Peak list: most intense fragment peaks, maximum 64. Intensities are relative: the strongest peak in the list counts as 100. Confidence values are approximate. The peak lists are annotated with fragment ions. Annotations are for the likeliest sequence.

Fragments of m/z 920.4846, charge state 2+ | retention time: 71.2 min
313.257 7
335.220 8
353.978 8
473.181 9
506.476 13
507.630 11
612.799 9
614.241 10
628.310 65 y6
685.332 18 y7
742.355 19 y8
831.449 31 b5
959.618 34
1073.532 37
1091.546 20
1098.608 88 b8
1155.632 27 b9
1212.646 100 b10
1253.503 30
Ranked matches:
1) [+304.2071]-NSPDLGPIGGPPNGML, probability 0.90
Mods: a TMTpro tag on the N-terminus
Calculated monoisotopic mass: 1838.9521 Da
Precursor error: +1.4 ppm
Share of listed intensity explained: 64%
Bond coverage: 4 of 15
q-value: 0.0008
Taxon: Homo sapiens
Precursor neutral mass: 1838.955 Da

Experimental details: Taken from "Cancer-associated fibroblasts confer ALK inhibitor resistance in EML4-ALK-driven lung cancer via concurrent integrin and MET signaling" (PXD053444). organism=Homo sapiens. Protein digestion was performed with trypsin. Instrument | Q Exactive.